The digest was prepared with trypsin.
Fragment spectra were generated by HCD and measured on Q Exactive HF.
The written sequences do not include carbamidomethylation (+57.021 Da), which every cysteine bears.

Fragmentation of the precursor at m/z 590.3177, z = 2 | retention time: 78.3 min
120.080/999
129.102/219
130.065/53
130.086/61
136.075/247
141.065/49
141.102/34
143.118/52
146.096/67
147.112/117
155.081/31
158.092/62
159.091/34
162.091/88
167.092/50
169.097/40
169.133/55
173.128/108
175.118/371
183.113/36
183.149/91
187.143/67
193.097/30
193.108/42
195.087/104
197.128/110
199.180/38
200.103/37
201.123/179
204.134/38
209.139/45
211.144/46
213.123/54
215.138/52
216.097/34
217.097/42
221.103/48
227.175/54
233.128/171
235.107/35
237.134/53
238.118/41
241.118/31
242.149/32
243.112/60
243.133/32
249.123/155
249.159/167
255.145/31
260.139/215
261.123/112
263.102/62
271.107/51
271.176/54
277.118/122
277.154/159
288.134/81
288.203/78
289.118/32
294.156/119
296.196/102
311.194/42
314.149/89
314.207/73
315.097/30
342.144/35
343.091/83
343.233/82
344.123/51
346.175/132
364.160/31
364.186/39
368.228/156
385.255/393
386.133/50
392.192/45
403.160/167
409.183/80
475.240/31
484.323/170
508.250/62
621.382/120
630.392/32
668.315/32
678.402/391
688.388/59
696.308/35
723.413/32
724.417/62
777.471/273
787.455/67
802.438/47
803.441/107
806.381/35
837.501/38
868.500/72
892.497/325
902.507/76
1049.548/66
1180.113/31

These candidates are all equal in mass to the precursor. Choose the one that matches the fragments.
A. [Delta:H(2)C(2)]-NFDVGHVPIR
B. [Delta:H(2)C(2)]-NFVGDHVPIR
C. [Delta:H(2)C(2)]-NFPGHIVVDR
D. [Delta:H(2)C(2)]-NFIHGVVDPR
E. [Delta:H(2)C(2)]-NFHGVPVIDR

A, which is [Delta:H(2)C(2)]-NFDVGHVPIR. Matched b and y ions stand at 13 for A, 10 for B, 4 for C, 4 for D and 4 for E.

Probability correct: 90%
Annotation: {"120.080": "imm F", "141.065": "b1", "158.092": "y1-NH3", "167.092": "GH-CO internal", "169.133": "VP-CO internal", "175.118": "y1", "183.149": "PI-CO internal", "195.087": "GH internal", "197.128": "VP internal", "209.139": "HV-CO internal", "211.144": "PI internal", "235.107": "FD-CO internal", "237.134": "HV internal", "260.139": "a2", "263.102": "FD internal", "271.107": "b2-NH3", "271.176": "y2-NH3", "288.134": "b2", "288.203": "y2", "294.156": "VGH internal", "311.194": "y5^2", "368.228": "y3-NH3", "385.255": "y3", "386.133": "b3-NH3", "403.160": "b3", "409.183": "DVGH internal", "484.323": "y4", "621.382": "y5", "668.315": "a6", "678.402": "y6", "696.308": "b6", "777.471": "y7", "892.497": "y8"}